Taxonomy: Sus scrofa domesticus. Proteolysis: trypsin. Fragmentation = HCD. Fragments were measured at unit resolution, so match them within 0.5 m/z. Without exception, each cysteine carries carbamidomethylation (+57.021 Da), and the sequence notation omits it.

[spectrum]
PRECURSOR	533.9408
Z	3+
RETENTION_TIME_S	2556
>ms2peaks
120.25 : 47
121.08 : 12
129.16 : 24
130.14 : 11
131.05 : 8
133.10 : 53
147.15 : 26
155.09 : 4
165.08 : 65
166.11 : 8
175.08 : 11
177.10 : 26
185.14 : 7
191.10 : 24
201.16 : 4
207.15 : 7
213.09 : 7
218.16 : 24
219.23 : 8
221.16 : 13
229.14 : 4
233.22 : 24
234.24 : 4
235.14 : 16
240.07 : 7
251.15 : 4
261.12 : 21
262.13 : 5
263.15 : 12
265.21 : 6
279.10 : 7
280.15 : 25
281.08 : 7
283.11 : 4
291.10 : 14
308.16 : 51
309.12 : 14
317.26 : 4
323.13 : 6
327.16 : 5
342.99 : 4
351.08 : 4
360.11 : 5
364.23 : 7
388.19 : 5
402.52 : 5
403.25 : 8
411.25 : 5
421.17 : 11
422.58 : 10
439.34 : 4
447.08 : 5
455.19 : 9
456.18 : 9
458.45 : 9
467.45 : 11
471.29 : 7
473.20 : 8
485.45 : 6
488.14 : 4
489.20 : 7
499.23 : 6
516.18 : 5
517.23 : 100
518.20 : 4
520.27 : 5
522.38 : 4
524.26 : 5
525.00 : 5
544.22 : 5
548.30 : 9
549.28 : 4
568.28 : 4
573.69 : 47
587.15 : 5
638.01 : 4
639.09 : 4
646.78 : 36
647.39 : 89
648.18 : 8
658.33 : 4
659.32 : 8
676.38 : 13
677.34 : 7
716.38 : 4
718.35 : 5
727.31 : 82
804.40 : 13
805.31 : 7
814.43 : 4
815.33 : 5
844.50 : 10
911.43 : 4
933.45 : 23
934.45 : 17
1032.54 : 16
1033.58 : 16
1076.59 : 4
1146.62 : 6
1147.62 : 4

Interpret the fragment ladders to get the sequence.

Neutral mass 1598.801 Da (precursor m/z 533.9408, 3+).

y series, read from the C-terminus, beginning at water plus a proton (19.018):
y1 147.15: +128.13 = K/Q
y2 218.16: +71.01 = A
y3 317.26: +99.10 = V
y4 388.19: +70.93 = A
y5 548.30: +160.11 = C(+57.02)
y6 676.38: +128.08 = K/Q
y7 804.40: +128.02 = K/Q
y8 933.45: +129.05 = E
y9 1032.54: +99.09 = V
Last y -> MH+ (whole peptide): 567.27 = a gap, left open

Start at 1.007 (a proton) and follow the b series from the N-terminus:
b2 308.16: +307.15 = a gap, perhaps C(+57.02) + F, or C(+57.02) + M(+15.99)
b3 455.19: +147.03 = F
b4 568.28: +113.09 = L/I

Putting the steps together: <307.15>FLVE(K/Q)(K/Q)CAVA(K/Q). This is not a full sequence. I and L are not distinguished.

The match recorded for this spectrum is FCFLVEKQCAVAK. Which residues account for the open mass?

307.15 = FC(cam) (calculated 307.099)
Whole peptide: calculated 1598.795 Da, measured 1598.801.

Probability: 99%
Annotated peaks:
ion	m/z
y(9)(2+)	517.23
b(12)(2+) or y(12)(2+)	727.31
b(2)	308.16
y(10)(2+)	573.69
immonium F	120.25
y(11)(2+)	646.78
y(1)	147.15
a(2)	280.15
y(2)	218.16
y(1)-18	129.16
y(8)	933.45
y(8)+i	934.45
y(9)	1032.54
y(6)	676.38
y(7)	804.40
y(8)(2+)	467.45
b(3)	455.19
y(8)-18(2+)	458.45
y(5)	548.30
y(6)-17	659.32
y(7)+i	805.31
y(6)+i	677.34
y(4)	388.19
y(3)	317.26
b(4)	568.28
y(2)-17	201.16